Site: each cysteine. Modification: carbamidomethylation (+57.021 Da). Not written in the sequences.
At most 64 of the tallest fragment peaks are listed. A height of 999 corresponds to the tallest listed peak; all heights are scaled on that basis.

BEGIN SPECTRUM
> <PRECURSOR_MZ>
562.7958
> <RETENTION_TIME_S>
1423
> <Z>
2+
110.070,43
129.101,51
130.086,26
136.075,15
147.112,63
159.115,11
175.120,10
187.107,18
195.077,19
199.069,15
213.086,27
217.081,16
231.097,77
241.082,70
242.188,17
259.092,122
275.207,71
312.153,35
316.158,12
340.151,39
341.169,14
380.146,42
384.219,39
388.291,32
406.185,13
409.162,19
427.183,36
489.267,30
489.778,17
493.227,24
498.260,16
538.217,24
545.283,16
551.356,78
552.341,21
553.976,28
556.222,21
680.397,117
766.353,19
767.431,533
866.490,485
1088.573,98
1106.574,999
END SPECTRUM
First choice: EEVSEYLKK
Certainty: 0.99
Modifications: none
Chemical formula: C50H81N11O18
Precursor error: +0.8 ppm
Intensity explained: 59%
Assignments:
* 147.112 = y1
* 275.207 = y2
* 388.291 = y3
* 551.356 = y4
* 680.397 = y5
* 767.431 = y6
* 384.219 = y6²⁺
* 866.490 = y7
* 259.092 = b2
* 129.101 = y1-H2O
* 130.086 = y1-NH3
* 489.267 = y8-H2O²⁺
* 241.082 = b2-H2O
* 340.151 = b3-H2O
* 427.183 = b4-H2O
* 556.222 = b5-H2O
* 231.097 = a2
* 187.107 = internal-VS
* 199.069 = internal-SE-H2O
* 217.081 = internal-SE
* 242.188 = internal-LK
* 380.146 = internal-SEY
* 493.227 = internal-SEYL
* 136.075 = immonium Y

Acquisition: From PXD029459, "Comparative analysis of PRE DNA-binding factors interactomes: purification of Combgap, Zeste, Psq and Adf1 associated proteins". The sample material stems from Drosophila melanogaster. S2 nuclear extract immunoprecipitated with antibody-coupled protein A Sepharose, SDS elution, TCA precipitation, SDC reduction/alkylation, trypsin digestion, SDB-RPS StageTip cleanup; nanoLC C18 reverse phase, Orbitrap Fusion Lumos, DDA with HCD. Conditions of this sample: strain: S2 cells; material: nuclear extract; extract: immunoprecipitation eluate. For digestion, trypsin was used. Spectra were acquired on Orbitrap Fusion Lumos.